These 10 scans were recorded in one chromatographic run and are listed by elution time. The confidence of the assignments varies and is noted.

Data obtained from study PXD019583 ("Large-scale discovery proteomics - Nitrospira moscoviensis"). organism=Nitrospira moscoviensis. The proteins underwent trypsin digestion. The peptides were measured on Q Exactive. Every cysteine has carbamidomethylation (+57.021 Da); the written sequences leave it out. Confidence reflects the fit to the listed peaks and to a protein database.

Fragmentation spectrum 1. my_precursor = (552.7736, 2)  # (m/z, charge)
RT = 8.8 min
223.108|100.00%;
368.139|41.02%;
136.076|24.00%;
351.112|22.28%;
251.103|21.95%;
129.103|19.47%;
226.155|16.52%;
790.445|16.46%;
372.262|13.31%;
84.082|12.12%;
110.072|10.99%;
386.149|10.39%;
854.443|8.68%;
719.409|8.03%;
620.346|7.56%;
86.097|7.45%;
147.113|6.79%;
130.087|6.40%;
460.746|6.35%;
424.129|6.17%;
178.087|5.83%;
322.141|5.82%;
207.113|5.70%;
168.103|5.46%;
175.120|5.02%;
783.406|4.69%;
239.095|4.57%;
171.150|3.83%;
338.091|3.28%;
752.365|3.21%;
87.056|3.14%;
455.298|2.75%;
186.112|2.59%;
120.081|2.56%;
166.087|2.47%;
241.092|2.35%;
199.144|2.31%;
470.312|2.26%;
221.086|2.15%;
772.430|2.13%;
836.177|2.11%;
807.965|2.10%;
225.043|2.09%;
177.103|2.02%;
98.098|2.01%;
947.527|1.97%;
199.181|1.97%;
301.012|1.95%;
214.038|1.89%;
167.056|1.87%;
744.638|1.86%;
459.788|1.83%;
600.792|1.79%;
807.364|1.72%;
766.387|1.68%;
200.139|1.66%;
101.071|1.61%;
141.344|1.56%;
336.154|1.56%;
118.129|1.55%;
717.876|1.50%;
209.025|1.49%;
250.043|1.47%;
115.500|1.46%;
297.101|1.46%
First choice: SYAYTM[Oxidation]PKK
Conf.: 0.99
Competing matches: -
Modifications: oxidation on M6; Chemical formula: C50H77N11O15S; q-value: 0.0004; Protein match: Large ribosomal subunit protein uL4 (rplD, A0A0K2G9L7); Organism: Nitrospira moscoviensis; Precursor neutral mass: 1103.533 Da
Peak labels: 223.108 a2 | 136.076 imm Y | 251.103 b2 | 129.103 y1-H2O | 226.155 internal PK | 790.445 y7-CH4SO | 372.262 y3 | 84.082 imm K-NH3 | 854.443 y7 | 719.409 y6-CH4SO | 620.346 y5 | 147.113 y1 | 130.087 y1-NH3 | 322.141 b3 | 783.406 y6 | 455.298 y4-CH4SO | 766.387 y6-NH3 | 336.154 internal AYT

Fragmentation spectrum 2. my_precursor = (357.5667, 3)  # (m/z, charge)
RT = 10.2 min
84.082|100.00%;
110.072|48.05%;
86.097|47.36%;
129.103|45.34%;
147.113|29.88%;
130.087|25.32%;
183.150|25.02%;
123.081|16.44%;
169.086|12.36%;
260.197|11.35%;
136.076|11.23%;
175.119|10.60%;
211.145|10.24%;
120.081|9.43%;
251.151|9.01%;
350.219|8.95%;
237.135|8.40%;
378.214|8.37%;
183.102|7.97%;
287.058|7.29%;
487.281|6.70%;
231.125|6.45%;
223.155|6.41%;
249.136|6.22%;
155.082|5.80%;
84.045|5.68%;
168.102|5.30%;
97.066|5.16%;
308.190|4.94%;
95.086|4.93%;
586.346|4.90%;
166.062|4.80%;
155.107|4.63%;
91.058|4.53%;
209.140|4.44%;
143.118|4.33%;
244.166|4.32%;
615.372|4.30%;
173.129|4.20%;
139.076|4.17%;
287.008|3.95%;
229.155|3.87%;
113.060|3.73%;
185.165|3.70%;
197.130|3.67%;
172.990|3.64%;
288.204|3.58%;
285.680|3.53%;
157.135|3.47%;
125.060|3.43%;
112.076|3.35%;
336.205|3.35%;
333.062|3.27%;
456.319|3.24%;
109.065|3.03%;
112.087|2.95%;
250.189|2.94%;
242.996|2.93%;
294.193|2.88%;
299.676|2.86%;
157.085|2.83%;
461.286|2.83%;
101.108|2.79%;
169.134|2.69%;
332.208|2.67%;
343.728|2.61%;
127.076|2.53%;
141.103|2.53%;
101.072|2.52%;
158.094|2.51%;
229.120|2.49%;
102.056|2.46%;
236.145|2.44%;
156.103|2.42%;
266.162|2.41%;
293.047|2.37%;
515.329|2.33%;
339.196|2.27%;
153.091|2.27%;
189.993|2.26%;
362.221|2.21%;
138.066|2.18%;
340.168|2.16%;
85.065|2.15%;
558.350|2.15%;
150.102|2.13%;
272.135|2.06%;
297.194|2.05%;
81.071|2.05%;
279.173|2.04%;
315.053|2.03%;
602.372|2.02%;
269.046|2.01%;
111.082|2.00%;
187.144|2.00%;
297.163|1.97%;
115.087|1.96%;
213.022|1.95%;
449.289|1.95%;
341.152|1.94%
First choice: KHLVHVPLK
Conf.: 0.98
Competing matches: -
Modifications: none; Chemical formula: C51H87N15O10; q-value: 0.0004; Protein match: Small ribosomal subunit protein uS5 (rpsE, A0A0K2G9K2); Organism: Nitrospira moscoviensis; Precursor neutral mass: 1069.678 Da
Peak labels: 84.082 imm K-NH3 | 110.072 imm H | 86.097 imm L/I | 129.103 y1-H2O | 147.113 y1 | 130.087 y1-NH3 | 260.197 y2 | 350.219 internal HLV | 487.281 internal HLVH | 249.136 b2-NH3 | 308.190 b5 2+ | 615.372 b5 | 336.205 internal VHV | 456.319 y4 | 299.676 b5-NH3 2+ | 461.286 b4-NH3 | 101.108 a1 | 266.162 b2 | 362.221 b3-NH3 | 297.194 y5 2+ | 449.289 internal LVHV

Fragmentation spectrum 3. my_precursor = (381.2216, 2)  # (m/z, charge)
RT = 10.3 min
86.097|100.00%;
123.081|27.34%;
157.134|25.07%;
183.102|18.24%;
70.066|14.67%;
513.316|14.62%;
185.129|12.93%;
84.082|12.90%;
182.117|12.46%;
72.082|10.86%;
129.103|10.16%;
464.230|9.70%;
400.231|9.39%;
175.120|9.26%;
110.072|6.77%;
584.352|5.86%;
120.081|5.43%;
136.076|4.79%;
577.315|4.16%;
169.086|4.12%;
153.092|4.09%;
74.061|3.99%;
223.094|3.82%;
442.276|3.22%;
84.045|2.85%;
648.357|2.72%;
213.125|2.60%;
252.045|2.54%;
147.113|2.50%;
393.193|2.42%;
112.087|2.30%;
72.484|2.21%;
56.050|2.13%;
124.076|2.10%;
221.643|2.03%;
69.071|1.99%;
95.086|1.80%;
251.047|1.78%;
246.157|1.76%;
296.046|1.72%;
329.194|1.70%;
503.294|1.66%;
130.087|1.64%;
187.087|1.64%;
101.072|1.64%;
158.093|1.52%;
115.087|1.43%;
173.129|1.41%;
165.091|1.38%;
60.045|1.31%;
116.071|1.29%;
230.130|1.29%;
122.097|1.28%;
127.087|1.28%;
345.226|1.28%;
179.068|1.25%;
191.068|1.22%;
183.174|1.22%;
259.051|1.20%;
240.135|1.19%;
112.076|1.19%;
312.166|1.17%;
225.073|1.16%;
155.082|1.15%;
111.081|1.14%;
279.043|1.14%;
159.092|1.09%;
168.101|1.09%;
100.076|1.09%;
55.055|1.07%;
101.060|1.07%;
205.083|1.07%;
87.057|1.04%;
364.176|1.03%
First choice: LAIAM[Oxidation]AR
Conf.: 0.99
Competing matches: -
Modifications: oxidation on M5; Chemical formula: C32H60N10O9S; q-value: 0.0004; Protein match: Inosine-5'-monophosphate dehydrogenase (guaB, A0A0K2G9X3); Organism: Nitrospira moscoviensis; Precursor neutral mass: 760.429 Da
Peak labels: 86.097 imm L/I | 157.134 a2 | 513.316 y5-CH4SO | 185.129 b2 | 464.230 y4 | 400.231 y4-CH4SO | 175.120 y1 | 584.352 y6-CH4SO | 577.315 y5 | 648.357 y6 | 393.193 y3 | 112.087 imm R-NH3 | 246.157 y2 | 329.194 y3-CH4SO | 158.093 y1-NH3

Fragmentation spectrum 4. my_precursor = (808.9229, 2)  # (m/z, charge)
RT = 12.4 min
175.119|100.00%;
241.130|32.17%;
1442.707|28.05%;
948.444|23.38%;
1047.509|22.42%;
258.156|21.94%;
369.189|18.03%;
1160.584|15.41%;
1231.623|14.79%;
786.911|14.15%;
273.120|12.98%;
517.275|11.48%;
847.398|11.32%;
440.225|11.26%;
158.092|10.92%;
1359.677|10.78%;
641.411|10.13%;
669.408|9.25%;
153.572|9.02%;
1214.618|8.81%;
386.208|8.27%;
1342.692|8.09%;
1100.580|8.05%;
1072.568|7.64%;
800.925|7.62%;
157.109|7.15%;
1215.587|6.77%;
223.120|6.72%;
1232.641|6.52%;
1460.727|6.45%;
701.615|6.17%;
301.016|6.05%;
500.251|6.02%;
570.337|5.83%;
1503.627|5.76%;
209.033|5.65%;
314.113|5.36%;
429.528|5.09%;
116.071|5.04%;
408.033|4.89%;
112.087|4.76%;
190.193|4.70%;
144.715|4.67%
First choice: TRQALVTSNENLDR
Conf.: 0.99
Competing matches: -
Modifications: none; Chemical formula: C65H113N23O25; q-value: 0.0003; Protein match: OmpA-like domain-containing protein (NITMOv2_2507, A0A0K2GD97); Organism: Nitrospira moscoviensis; Precursor neutral mass: 1615.831 Da
Peak labels: 175.119 y1 | 241.130 b2-NH3 | 1442.707 b13 | 948.444 y8 | 1047.509 y9 | 258.156 b2 | 369.189 b3-NH3 | 1160.584 y10 | 1231.623 y11 | 273.120 y2-NH3 | 517.275 y4 | 847.398 y7 | 440.225 b4-NH3 | 158.092 y1-NH3 | 1359.677 y12 | 641.411 a6 | 669.408 b6 | 1214.618 b11 | 386.208 b3 | 1100.580 b10 | 157.109 y1-H2O | 500.251 y4-NH3 | 570.337 b5 | 112.087 imm R-NH3

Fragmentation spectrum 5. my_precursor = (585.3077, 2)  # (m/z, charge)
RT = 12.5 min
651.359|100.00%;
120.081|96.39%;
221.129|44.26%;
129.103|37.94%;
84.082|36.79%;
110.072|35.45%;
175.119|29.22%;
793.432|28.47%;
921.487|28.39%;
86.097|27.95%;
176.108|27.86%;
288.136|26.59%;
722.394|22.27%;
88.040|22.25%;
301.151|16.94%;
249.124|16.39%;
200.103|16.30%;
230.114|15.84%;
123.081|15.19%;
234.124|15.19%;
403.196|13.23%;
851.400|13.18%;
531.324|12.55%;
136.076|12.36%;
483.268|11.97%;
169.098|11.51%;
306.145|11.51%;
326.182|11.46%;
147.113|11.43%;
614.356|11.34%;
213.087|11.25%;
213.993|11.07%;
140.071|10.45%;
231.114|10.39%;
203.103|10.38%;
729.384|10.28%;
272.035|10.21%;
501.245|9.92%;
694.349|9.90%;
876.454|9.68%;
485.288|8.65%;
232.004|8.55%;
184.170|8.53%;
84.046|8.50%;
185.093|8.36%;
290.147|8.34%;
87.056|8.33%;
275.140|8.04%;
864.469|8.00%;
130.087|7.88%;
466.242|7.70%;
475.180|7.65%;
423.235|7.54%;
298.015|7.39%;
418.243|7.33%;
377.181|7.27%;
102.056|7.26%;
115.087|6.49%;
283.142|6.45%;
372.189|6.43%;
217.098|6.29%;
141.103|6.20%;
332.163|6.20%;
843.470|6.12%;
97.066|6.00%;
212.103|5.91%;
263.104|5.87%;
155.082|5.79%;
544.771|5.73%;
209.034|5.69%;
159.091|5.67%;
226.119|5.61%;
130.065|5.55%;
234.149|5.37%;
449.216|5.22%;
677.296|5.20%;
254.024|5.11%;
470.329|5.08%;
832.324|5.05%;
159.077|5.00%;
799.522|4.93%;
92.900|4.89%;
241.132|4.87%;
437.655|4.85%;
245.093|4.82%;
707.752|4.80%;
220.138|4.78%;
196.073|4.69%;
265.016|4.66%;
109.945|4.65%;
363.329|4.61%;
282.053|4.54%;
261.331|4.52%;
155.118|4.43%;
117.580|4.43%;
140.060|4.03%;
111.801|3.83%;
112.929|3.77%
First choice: SAAFEARYVR
Conf.: 0.90
Competing matches: -
Modifications: none; Chemical formula: C52H80N16O15; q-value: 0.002; Protein match: HEAT repeat domain-containing protein (NITMOv2_2409, A0A0K2GD76); Organism: Nitrospira moscoviensis; Precursor neutral mass: 1168.601 Da
Peak labels: 120.081 imm F | 175.119 y1 | 793.432 y6 | 230.114 b3 | 136.076 imm Y | 84.046 imm E-H2O | 377.181 b4 | 102.056 imm E | 212.103 b3-H2O | 159.077 b2

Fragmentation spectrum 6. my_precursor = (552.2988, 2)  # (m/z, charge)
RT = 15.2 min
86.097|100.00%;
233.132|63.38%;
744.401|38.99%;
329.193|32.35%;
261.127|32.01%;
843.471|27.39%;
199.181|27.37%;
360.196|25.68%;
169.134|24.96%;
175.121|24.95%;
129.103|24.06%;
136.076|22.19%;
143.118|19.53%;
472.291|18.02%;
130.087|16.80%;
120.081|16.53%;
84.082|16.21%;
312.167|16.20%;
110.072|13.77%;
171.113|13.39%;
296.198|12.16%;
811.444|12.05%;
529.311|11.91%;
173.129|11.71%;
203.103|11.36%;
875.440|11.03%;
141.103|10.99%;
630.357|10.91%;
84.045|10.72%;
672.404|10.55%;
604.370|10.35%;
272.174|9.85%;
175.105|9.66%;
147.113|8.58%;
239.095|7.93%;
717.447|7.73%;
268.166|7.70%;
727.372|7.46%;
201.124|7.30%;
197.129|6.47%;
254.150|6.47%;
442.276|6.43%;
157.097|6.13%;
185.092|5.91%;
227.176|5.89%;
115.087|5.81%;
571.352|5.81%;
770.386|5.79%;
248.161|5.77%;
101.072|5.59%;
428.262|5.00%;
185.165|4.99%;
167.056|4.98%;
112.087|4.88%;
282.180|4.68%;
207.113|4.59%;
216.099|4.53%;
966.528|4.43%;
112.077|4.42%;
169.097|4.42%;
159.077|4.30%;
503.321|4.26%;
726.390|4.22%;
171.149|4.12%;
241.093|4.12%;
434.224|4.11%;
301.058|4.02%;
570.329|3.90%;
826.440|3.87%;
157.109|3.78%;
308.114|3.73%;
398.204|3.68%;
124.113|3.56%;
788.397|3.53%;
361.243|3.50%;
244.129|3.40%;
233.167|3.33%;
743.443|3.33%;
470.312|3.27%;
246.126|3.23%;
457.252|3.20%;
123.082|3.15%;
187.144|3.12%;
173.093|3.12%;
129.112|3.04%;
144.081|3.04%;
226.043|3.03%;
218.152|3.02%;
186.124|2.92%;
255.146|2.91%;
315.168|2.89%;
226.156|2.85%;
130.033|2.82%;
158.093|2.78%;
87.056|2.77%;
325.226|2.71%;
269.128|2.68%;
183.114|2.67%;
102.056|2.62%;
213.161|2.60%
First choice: M[Oxidation]LVNTTVPGR
Conf.: 0.98
Competing matches: -
Modifications: oxidation on M1; Chemical formula: C46H82N14O15S; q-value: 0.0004; Protein match: Nitrate ABC transporter, integral membrane subunit (Modular protein) (nrtB, A0A0K2G9T2); Organism: Nitrospira moscoviensis; Precursor neutral mass: 1102.583 Da
Peak labels: 86.097 imm L/I | 233.132 a2 | 744.401 y7 | 329.193 y3 | 261.127 b2 | 843.471 y8 | 360.196 b3 | 175.121 y1 | 312.167 y3-NH3 | 296.198 b3-CH4SO | 529.311 y5 | 173.129 internal TV-CO | 203.103 internal TT | 630.357 y6 | 727.372 y7-NH3 | 201.124 internal TV | 197.129 b2-CH4SO | 254.150 internal VPG | 185.092 internal TT-H2O | 428.262 y4 | 185.165 internal LV-CO | 112.087 imm R-NH3 | 216.099 internal NT | 726.390 y7-H2O | 826.440 y8-NH3 | 157.109 y1-H2O | 129.112 imm R | 315.168 internal VNT | 158.093 y1-NH3 | 87.056 imm N | 183.114 internal TV-H2O | 213.161 internal LV

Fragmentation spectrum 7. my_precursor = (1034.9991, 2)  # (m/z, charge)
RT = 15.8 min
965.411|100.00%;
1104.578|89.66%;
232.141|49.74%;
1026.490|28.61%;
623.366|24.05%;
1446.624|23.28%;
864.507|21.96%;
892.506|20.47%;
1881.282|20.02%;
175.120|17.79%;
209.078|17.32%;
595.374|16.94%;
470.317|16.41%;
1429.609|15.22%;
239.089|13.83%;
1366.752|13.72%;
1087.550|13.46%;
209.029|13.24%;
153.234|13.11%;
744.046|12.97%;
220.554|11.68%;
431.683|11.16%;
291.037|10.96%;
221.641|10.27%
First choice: RAAPGAVPTAPDGMNASGSEGR
Conf.: 0.60
Competing matches: another sequence or form - 0.40
Precursor neutral mass: 2067.984 Da
Peak labels: 965.411 y10 | 1104.578 b12 | 232.141 y2 | 1026.490 p-NH3 2+ | 623.366 b7 | 1446.624 y15 | 864.507 a10 | 892.506 b10 | 175.120 y1 | 1429.609 y15-NH3 | 1087.550 b12-NH3

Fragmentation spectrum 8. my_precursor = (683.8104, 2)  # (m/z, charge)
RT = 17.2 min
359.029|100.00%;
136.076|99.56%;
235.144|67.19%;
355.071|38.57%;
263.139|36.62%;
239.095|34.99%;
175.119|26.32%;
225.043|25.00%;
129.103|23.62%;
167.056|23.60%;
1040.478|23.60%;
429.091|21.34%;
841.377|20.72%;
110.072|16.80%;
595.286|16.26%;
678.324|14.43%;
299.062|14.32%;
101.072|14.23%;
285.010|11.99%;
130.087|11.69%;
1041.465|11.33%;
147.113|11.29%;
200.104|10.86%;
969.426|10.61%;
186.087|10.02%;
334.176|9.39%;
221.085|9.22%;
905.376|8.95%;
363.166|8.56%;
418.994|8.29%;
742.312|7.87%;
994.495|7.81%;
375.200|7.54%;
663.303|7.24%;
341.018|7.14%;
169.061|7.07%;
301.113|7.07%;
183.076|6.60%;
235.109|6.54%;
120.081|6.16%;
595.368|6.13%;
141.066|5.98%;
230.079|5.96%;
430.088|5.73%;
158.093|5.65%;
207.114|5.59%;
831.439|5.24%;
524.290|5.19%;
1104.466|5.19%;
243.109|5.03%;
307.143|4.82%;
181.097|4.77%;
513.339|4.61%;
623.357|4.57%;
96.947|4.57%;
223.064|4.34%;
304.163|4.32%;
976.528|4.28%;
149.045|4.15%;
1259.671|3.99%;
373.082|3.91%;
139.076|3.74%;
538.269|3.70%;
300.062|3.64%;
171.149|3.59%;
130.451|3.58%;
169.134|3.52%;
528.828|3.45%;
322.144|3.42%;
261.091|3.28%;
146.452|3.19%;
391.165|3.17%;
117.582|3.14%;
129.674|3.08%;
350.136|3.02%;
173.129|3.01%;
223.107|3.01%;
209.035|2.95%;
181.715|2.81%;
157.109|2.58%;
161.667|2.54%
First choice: VYAQYM[Oxidation]GYAER
Conf.: 0.99
Competing matches: -
Modifications: oxidation on M6; Chemical formula: C61H87N15O19S; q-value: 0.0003; Protein match: Adenylosuccinate synthetase (purA, A0A0K2GHK8); Organism: Nitrospira moscoviensis; Precursor neutral mass: 1365.606 Da
Peak labels: 136.076 imm Y | 235.144 a2 | 263.139 b2 | 175.119 y1 | 1040.478 y9-CH4SO | 595.286 y5 | 678.324 y6-CH4SO | 101.072 imm Q | 334.176 b3 | 905.376 y7 | 363.166 internal YAQ | 742.312 y6 | 375.200 y3 | 158.093 y1-NH3 | 1104.466 y9 | 304.163 y2 | 538.269 y4 | 157.109 y1-H2O

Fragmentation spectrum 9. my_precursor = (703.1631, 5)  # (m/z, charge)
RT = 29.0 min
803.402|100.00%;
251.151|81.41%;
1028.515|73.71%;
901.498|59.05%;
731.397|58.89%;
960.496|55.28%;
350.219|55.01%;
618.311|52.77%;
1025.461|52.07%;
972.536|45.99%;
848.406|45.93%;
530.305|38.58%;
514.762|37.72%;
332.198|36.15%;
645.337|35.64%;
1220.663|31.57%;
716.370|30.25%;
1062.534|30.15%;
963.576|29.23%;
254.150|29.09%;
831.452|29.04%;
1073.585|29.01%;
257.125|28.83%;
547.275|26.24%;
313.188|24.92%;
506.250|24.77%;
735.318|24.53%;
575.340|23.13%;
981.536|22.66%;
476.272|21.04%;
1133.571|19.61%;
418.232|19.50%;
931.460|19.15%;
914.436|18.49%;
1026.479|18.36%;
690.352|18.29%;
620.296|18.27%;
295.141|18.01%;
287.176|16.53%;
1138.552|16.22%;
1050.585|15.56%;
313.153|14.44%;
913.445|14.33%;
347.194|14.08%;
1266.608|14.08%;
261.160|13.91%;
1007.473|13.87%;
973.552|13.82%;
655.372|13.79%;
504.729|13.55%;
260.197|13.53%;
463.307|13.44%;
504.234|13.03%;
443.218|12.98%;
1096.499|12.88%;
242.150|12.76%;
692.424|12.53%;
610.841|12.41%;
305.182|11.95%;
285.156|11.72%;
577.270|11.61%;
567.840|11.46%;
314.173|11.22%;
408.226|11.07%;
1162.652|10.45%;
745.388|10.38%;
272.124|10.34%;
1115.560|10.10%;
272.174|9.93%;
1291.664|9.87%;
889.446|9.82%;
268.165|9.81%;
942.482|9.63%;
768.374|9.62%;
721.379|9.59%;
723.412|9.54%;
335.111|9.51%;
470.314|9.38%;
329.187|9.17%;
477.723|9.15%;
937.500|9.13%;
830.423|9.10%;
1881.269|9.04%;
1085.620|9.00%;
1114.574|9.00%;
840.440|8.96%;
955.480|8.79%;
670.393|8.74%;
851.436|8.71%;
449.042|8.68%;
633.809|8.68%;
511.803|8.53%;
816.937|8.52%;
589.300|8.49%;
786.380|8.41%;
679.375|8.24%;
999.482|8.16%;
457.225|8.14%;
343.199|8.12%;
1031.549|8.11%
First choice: LHVLTQGKDGIFMSWKDQQSALPQSADNQLR
Conf.: 0.90
Competing matches: -
Modifications: none; Chemical formula: C153H243N45O48S; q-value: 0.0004; Protein match: Lipoprotein (NITMOv2_1165, A0A0K2G9E7); Organism: Nitrospira moscoviensis; Precursor neutral mass: 3510.779 Da
Peak labels: 803.402 y7 | 251.151 b2 | 1028.515 y9 | 350.219 b3 | 530.305 y4 | 514.762 y9 2+ | 645.337 y5 | 716.370 y6 | 506.250 y9-NH3 2+ | 1133.571 y30 3+ | 931.460 y8 | 914.436 y8-NH3 | 295.141 internal PQS-H2O | 313.153 internal PQS | 913.445 y8-H2O | 655.372 b12 2+ | 463.307 b4 | 1162.652 b11 | 786.380 y7-NH3 | 457.225 y8-H2O 2+ | 343.199 internal LTQ
Another precursor seems to contribute: IAFLEQQVSELK, charge 2, m/z 702.89; its peaks: 260.197 y2 | 332.198 b3 | 476.272 y4 | 575.340 y5 | 960.496 y8 | 1073.585 y9 | 1220.663 y10

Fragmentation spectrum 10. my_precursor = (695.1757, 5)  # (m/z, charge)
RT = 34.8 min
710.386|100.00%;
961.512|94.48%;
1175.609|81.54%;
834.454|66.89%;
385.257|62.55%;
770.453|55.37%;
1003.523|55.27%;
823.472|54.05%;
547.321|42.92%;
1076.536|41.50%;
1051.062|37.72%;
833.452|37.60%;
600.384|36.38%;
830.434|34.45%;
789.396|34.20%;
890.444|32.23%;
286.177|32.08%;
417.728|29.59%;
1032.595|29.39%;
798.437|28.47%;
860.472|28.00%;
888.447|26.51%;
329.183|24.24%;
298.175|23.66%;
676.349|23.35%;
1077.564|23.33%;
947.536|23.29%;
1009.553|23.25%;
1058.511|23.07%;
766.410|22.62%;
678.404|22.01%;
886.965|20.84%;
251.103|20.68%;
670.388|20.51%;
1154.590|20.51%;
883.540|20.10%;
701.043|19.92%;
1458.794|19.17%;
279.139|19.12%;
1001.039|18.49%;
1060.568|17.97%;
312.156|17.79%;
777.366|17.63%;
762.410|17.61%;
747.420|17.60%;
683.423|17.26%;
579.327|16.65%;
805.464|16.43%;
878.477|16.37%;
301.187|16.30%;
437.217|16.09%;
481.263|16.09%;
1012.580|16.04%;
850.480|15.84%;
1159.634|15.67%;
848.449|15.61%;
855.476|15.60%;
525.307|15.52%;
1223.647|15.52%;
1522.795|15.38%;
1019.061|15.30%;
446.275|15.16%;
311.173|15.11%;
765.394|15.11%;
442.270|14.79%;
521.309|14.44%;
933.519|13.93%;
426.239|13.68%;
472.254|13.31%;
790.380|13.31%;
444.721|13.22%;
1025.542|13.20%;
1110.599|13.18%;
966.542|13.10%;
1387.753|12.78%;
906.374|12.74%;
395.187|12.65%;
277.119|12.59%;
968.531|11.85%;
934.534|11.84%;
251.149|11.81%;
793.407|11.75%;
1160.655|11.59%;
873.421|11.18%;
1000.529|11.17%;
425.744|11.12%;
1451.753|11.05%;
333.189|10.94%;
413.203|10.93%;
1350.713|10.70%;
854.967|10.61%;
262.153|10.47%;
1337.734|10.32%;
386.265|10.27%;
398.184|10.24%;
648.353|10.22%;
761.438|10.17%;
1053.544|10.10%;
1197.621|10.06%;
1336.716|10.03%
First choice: TALLRDYQVDPVTGAVLHADLFEISM[Oxidation]SKPIR
Conf.: 0.99
Competing matches: -
Modifications: oxidation on M26; Chemical formula: C155H251N41O47S; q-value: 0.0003; Protein match: Large ribosomal subunit protein bL25 (rplY, A0A0K2G7Z5); Organism: Nitrospira moscoviensis; Precursor neutral mass: 3470.842 Da
Peak labels: 961.512 b8 | 1175.609 b10 | 834.454 y7 | 385.257 y3 | 770.453 y7-CH4SO | 1051.062 y19 2+ | 833.452 b7 | 600.384 y5 | 830.434 y14 2+ | 286.177 b3 | 417.728 y7 2+ | 798.437 y14-CH4SO 2+ | 329.183 internal VTGA | 298.175 internal PVT | 947.536 y8 | 766.410 y21 3+ | 886.965 y15 2+ | 670.388 b6 | 883.540 y8-CH4SO | 701.043 y19 3+ | 1458.794 y13-CH4SO | 1001.039 y18 2+ isotope | 1060.568 b9 | 312.156 internal VDP | 747.420 y6 | 683.423 y6-CH4SO | 437.217 internal LHAD | 481.263 b8 2+ | 1012.580 y9-CH4SO | 525.307 internal PVTGAV | 1223.647 y10 | 1522.795 y13 | 1019.061 y19-CH4SO 2+ | 765.394 b14 2+ | 933.519 a8 | 426.239 internal PVTGA | 472.254 b8-H2O 2+ | 1387.753 y12-CH4SO | 1000.529 y18 2+ | 1451.753 y12 | 413.203 internal DPVT | 648.353 y17 3+ | 1197.621 y22-H2O 2+ | 1336.716 y11